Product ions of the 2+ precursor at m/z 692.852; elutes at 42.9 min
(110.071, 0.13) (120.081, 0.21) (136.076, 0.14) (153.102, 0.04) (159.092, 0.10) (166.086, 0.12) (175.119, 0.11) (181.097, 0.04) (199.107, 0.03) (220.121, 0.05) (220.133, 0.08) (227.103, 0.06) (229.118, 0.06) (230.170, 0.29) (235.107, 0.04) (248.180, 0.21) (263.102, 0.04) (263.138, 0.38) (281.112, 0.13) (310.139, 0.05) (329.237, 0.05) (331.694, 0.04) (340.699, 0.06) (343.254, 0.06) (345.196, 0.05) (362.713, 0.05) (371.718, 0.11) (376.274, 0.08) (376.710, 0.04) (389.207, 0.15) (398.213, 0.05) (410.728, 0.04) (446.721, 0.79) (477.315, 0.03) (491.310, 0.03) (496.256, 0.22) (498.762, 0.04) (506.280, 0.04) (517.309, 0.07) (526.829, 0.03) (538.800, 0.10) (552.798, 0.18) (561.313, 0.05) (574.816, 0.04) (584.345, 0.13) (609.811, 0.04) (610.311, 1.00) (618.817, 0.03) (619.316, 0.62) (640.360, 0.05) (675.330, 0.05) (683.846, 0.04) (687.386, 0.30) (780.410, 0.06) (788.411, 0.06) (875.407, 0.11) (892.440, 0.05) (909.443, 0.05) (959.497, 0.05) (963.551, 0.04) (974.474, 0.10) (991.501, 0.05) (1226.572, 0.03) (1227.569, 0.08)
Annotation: 166.086 -> y1 +F | 281.112 -> y2 +D | 506.280 -> b2 +[TMT6plex]-FE | 389.207 -> b4^2+ +RD | 892.440 -> b5 +D | 446.721 -> b5^2+ | 991.501 -> b6 +V | 496.256 -> b6^2+ | 552.798 -> b7^2+ +I | 610.311 -> b8^2+ +D | 263.102 -> y2-18 | 875.407 -> b5-17 | 974.474 -> b6-17 | 683.846 -> p-18^2+ | 229.118 -> ID internal | 120.081 -> imm(F) | 230.170 -> cleaved tag
Candidates:
#1 [TMT6plex]-FERDDVIDF, near certain, 99%
Elemental formula: C60[13C]4H94N13[15N]O20 | Calculated mass: 1383.6873 Da | Bonds covered: 6 of 8 | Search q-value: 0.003 | Protein: Amino acid ABC transporter substrate-binding protein (DQK91_12575, A0A6P1ZHA6) | Residues: 106-114 | Species: Oceanidesulfovibrio marinus | Observed mass: 1383.689 Da | Peptide ends: one end was not made by the enzyme

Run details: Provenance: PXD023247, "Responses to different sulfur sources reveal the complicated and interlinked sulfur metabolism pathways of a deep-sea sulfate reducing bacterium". Source organism: Oceanidesulfovibrio marinus. The sample: run type: fraction series; strain: CS1; material: cells. The proteins underwent trypsin digestion. Peptides were fragmented with HCD and the spectra were recorded on Q Exactive Plus.